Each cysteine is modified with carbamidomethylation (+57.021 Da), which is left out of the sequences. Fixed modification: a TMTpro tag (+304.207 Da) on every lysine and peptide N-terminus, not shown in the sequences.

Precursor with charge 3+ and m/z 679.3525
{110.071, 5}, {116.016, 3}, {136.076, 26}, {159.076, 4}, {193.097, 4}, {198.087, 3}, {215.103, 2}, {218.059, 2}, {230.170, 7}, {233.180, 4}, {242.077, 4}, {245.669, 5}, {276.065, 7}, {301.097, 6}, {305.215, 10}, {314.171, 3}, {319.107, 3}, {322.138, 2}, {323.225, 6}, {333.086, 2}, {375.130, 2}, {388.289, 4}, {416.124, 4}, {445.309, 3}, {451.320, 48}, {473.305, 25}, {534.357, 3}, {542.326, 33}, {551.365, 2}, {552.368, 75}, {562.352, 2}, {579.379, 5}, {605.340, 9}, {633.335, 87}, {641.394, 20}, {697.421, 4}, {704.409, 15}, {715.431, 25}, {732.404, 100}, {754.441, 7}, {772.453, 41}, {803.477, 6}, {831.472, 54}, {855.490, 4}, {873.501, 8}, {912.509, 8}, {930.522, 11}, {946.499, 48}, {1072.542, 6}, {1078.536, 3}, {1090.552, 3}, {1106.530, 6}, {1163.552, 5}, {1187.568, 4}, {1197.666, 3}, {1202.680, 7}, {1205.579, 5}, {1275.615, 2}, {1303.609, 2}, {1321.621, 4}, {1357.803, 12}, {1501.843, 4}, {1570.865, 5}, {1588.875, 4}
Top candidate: PACVVDCGTGYTK
P(correct): 99%
Modifications: only the fixed ones; Calculated mass: 2035.0364 Da; Explained intensity: 82%; Bonds covered: 11 of 12; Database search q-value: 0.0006; Organism: Rattus norvegicus; Precursor neutral mass: 2035.036 Da; Termini: one end was not made by the enzyme; Order taken from the database: P1-A2
Peak labels:
m/z 451.320: y1
m/z 552.368: y2
m/z 715.431: y3
m/z 772.453: y4
m/z 873.501: y5
m/z 930.522: y6
m/z 1090.552: y7
m/z 1205.579: y8
m/z 473.305: b2
m/z 633.335: b3
m/z 732.404: b4
m/z 831.472: b5
m/z 946.499: b6
m/z 1106.530: b7
m/z 1163.552: b8
m/z 1321.621: b10
m/z 534.357: y2-H2O
m/z 697.421: y3-H2O
m/z 754.441: y4-H2O
m/z 855.490: y5-H2O
m/z 912.509: y6-H2O
m/z 1072.542: y7-H2O
m/z 1187.568: y8-H2O
m/z 1303.609: b10-H2O
m/z 445.309: a2
m/z 605.340: a3
m/z 704.409: a4
m/z 803.477: a5
m/z 1078.536: a7
m/z 159.076: GT internal
m/z 215.103: VD internal
m/z 218.059: CG internal
m/z 276.065: DC internal
m/z 301.097: CGT-H2O internal
m/z 314.171: VVD internal
m/z 319.107: CGT internal
m/z 322.138: TGY internal
m/z 333.086: DCG internal
m/z 136.076: imm. Y
m/z 305.215: whole tag

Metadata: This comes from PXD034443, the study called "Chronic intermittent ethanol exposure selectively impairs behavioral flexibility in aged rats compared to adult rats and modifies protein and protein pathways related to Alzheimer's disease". The sample was sourced from Rattus norvegicus. Sample details: material: hippocampus; time: young adult (8 weeks old at start); tmt mix: ethanol gavage and water gavage rats; fraction: 4. The digest was prepared with trypsin. Data acquired on Q Exactive HF.